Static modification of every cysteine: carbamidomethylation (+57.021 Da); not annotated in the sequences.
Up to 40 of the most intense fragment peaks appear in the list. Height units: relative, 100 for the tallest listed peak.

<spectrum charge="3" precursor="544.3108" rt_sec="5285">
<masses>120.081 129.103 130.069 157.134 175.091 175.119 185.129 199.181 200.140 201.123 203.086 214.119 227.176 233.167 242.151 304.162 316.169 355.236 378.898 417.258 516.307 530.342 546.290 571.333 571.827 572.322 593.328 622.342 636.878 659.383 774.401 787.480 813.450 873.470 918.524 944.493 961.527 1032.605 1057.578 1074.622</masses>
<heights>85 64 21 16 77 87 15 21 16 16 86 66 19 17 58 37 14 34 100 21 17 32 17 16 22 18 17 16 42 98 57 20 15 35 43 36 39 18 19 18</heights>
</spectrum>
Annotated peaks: 175.12 (y1); 355.24 (internal-ILQ); 417.26 (y3); 516.31 (y8 2+); 530.34 (y4); 571.33 (y9-H2O 2+); 571.83 (y9-NH3 2+); 636.88 (y10 2+); 659.38 (y5); 787.48 (y6); 918.52 (y7)
Candidate: [Carbamyl]-MAILQIMKELNKR
ID confidence: 99%
Mods: carbamylation on the N-terminus
Mass error: +2.9 ppm
Bonds covered: 8 of 12
From protein: Transcription intermediary factor 1-beta (TRIM28, Q13263)
Location: 297-309
Organism: Homo sapiens
Measured neutral mass: 1629.911 Da

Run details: Organism of origin: Homo sapiens. The study proposes a Null-Test strategy based on random matching to check whether peptide identification algorithms in shotgun proteomics tend to make mistakes or over-fit, validating target-decoy FDR estimation. A single human shotgun proteomics run is provided as test data. Sample details: method: shotgun proteomics, Q Exactive. Enzyme used for proteolysis: trypsin. Fragmented using HCD.